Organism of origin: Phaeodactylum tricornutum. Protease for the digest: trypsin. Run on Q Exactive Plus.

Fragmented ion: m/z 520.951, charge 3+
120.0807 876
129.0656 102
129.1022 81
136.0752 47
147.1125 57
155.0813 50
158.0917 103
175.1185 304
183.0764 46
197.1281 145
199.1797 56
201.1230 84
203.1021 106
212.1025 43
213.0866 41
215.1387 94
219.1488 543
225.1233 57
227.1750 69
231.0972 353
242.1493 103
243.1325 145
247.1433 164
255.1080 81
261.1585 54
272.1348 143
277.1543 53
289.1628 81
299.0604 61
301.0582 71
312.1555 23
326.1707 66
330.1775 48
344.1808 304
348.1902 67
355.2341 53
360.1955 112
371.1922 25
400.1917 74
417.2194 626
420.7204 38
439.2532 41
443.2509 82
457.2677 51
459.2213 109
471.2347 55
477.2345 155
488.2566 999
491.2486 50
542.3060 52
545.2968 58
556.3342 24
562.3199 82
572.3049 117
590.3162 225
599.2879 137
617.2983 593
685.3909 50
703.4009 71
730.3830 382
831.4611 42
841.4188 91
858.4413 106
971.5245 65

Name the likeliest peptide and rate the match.
FVTELLQLEAGANR (secure)

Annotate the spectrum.
120.08 = Imm-F, 129.07 = internal AG, 158.09 = y1-NH3, 175.12 = y1, 199.18 = internal LL-CO, 201.12 = internal VT, 203.10 = internal TE-CO, 213.09 = internal TE-H2O, 215.14 = internal EL-CO, 219.15 = a2, 225.12 = internal EL-H2O, 227.18 = internal LL, 231.10 = internal TE, 242.15 = internal LQ, 243.13 = internal EL, 247.14 = b2, 272.13 = y2-NH3, 289.16 = y2, 326.17 = internal TEL-H2O, 330.18 = b3-H2O, 344.18 = internal TEL, 348.19 = b3, 355.23 = internal LLQ, 360.20 = y3, 371.19 = internal QLE, 400.19 = y4-NH3, 417.22 = y4, 420.72 = y8-H2O++, 443.25 = internal VTEL, 457.27 = internal TELL, 459.22 = b4-H2O, 471.23 = y5-NH3, 477.23 = b4, 488.26 = y5, 562.32 = a5, 572.30 = b5-H2O, 590.32 = b5, 599.29 = y6-H2O, 617.30 = y6, 685.39 = b6-H2O, 703.40 = b6, 730.38 = y7, 831.46 = b7, 841.42 = y8-NH3, 858.44 = y8, 971.52 = y9